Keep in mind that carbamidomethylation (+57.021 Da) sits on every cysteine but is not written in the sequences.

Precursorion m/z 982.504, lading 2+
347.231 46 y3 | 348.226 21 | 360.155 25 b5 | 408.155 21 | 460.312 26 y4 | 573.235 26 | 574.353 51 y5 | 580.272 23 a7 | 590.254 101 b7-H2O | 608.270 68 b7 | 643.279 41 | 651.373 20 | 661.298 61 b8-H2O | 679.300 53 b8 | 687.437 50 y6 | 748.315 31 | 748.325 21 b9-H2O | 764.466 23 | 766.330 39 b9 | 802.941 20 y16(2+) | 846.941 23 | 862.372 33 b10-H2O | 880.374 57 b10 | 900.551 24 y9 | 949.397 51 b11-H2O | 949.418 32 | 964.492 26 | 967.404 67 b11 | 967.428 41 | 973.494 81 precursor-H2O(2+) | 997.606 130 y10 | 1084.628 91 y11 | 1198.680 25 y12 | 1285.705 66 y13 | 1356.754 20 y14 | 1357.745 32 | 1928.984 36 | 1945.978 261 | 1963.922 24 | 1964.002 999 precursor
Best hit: GGSASTFASNSPGGVINLLSK
Conf.: about even
Alternative assignments: GGSASTFASNSPGGVINLISK [about even]
The I/L forms fit the peaks equally well.

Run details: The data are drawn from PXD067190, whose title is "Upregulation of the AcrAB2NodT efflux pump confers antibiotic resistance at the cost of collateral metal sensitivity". Sample: Caulobacter vibrioides. The sample: material: whole cells (total protein fraction). Digestion: trypsin. Data were collected on timsTOF Pro.